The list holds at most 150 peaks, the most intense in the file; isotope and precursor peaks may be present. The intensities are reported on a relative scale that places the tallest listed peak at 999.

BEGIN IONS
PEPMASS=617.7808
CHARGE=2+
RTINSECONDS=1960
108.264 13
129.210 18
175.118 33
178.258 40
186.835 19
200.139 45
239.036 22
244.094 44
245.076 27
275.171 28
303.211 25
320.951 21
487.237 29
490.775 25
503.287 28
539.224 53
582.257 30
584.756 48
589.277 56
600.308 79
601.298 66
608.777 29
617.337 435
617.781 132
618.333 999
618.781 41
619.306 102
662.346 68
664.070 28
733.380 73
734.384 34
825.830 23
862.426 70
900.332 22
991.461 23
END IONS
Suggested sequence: AGDEEATEEKR
P(correct): 99%
Mass error: -0.2 ppm
Intensity explained: 21%
Backbone bonds with an ion: 7 of 10
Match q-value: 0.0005
Observed mass: 1233.547 Da
Order not shown by the fragments: G2-D3, T7-E9
Labelled peaks:
parent++ 617.781
y6 733.380
y7 862.426
y5 662.346
b3 244.094
y6 13C 734.384
y1 175.118
y10++ 582.257
y8-H2O++ 487.237
parent-H2O++ 608.777
y2 303.211
y8 991.461

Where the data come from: Conditions of this sample: organism: Saccharomyces cerevisiae. Enzyme used for proteolysis: trypsin. Dissociation method: HCD.